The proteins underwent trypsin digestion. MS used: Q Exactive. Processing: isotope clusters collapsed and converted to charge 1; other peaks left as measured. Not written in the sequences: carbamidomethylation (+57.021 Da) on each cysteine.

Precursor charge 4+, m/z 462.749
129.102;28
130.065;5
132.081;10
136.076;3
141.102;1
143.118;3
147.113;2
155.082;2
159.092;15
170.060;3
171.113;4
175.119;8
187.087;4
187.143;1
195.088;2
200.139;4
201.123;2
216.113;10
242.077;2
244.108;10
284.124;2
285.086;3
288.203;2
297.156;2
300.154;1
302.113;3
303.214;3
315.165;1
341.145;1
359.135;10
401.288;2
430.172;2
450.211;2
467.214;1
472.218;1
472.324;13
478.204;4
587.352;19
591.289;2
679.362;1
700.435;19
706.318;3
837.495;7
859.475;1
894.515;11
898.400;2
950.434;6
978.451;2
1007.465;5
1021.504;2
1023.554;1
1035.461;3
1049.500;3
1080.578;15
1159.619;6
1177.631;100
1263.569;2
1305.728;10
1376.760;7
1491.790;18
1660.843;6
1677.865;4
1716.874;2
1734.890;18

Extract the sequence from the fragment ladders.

Neutral mass 1846.967 Da (precursor m/z 462.749, 4+).

Take water plus a proton (19.018) as the start and read the y series from the C-terminus:
y1 175.119: +156.101 = R
y2 288.203: +113.084 = L/I
y3 401.288: +113.085 = L/I
y4 472.324: +71.036 = A
y5 587.352: +115.028 = D
y6 700.435: +113.083 = L/I
y7 837.495: +137.060 = H
y8 894.515: +57.020 = G
y9 1023.554: +129.039 = E
y10 1080.578: +57.024 = G
y11 1177.631: +97.053 = P
y12 1305.728: +128.097 = K
y13 1376.760: +71.032 = A
y14 1491.790: +115.030 = D
y15 1677.865: +186.075 = W
y16 1734.890: +57.025 = G
MH+ exceeds the last y ion by 113.08, corresponding to L/I

b-ion ladder, read starting at the N-terminus, from a single proton (1.007):
b2 171.113: +170.106 = possibly A + V, or G + L/I (order not shown)
b4 472.218: +301.105 = possibly D + W (order not shown)

The matched sequence, LGWDAKPGEGHLDALLR, has a theoretical mass of 1846.969 Da. Caveat: nothing in these steps tells L from I.

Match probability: 0.99
Annotation: 175.119 (y1 +R) | 288.203 (y2 +L) | 401.288 (y3 +L) | 472.324 (y4 +A) | 587.352 (y5 +D) | 700.435 (y6 +L) | 837.495 (y7 +H) | 894.515 (y8 +G) | 1023.554 (y9 +E) | 1080.578 (y10 +G) | 1177.631 (y11 +P) | 1305.728 (y12 +K) | 1376.760 (y13 +A) | 1491.790 (y14 +D) | 1677.865 (y15 +W) | 1734.890 (y16 +G) | 171.113 (b2 +LG) | 472.218 (b4 +WD) | 1159.619 (y11-H2O) | 1660.843 (y15-NH3) | 1716.874 (y16-H2O) | 143.118 (a2) | 155.082 (int PG) | 195.088 (int GH) | 200.139 (int AK) | 216.113 (int GW-CO) | 244.108 (int GW) | 284.124 (int PGE) | 300.154 (int LDA) | 302.113 (int WD) | 315.165 (int DAK) | 341.145 (int PGEG) | 359.135 (int GWD) | 430.172 (int GWDA) | 478.204 (int PGEGH) | 591.289 (int PGEGHL) | 159.092 (W immonium)